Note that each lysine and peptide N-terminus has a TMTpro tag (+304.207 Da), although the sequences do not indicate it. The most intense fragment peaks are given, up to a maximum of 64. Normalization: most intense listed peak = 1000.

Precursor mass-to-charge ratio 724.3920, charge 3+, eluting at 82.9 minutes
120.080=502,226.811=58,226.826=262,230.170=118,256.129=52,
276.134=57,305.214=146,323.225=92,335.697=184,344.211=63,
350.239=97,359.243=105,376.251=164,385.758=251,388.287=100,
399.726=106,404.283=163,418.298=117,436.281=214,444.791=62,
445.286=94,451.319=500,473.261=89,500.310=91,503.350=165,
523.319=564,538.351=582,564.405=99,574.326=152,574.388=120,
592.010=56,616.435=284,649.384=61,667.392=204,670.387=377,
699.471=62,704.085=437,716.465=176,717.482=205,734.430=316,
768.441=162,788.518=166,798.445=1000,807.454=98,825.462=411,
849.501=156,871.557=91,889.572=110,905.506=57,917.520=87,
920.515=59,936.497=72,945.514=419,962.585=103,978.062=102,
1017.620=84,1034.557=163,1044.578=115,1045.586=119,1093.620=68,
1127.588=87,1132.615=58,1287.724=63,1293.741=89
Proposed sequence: AFFQFVSSQGTESK
P(correct): 99%
Modifications: only the fixed ones; Theoretical neutral mass: 2170.1556 Da; Precursor mass error: -0.6 ppm; Intensity explained: 50%; Bond coverage: 11 of 13; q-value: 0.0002
Peak identities: 451.32 = y1, 538.35 = y2, 667.39 = y3, 768.44 = y4, 825.46 = y5, 1127.59 = y8, 376.25 = b1, 523.32 = b2, 670.39 = b3, 798.45 = b4, 945.51 = b5, 1044.58 = b6, 649.38 = y3-H2O, 807.45 = y5-H2O, 936.50 = y6-NH3, 917.52 = a5, 276.13 = internal FQ, 120.08 = imm(F), 305.21 = intact tag, 1045.59 = b6 13C

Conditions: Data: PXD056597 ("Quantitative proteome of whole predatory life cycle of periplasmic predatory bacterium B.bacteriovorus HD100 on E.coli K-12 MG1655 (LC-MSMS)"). Source organism: Bdellovibrio bacteriovorus HD100. Proteins were digested with trypsin. Run on Orbitrap Fusion Lumos.